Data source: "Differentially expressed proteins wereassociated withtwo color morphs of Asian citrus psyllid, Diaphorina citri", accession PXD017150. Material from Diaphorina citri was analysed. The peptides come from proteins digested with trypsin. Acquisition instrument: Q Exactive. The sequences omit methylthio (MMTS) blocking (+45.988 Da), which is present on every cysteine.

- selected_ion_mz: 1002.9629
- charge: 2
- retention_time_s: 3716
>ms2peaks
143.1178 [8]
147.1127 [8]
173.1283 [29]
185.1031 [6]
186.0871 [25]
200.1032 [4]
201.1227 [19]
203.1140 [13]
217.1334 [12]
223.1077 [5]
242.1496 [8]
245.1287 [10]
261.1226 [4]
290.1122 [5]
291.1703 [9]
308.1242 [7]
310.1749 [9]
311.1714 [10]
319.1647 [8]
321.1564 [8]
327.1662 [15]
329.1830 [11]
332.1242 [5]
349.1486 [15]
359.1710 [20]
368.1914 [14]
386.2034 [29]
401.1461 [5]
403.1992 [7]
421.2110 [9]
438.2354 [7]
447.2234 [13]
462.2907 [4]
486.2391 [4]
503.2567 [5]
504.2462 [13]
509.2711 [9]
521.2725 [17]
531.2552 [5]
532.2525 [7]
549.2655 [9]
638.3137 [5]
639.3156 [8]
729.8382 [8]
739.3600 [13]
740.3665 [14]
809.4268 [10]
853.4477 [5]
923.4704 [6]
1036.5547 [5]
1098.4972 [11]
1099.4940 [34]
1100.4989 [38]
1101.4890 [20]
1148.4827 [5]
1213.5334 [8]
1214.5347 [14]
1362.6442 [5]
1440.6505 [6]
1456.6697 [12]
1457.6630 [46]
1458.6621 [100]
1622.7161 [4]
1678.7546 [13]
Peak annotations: y1+ = 147.1127; y2+ = 310.1749; y3+ = 438.2354; y4+ = 509.2711; y5+ = 638.3137; y6+ = 739.3600; y9+ = 1098.4972; y12+ = 1456.6697; b2+ = 201.1227; b3+ = 329.1830; b4+ = 386.2034; b5+ = 549.2655; y3-NH3+ = 421.2110; b3-H2O+ = 311.1714; b4-H2O+ = 368.1914; b5-H2O+ = 531.2552; a2+ = 173.1283; a5+ = 521.2725; internal QGY = 349.1486; internal PFN = 359.1710
ID: SLQGYPFNPCLTEAQYK
Confidence: 0.99
Formula: C90H133N21O27S2; Precursor error: -0.4 ppm; Explained intensity: 32%; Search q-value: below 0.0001; Measured neutral mass: 2003.911 Da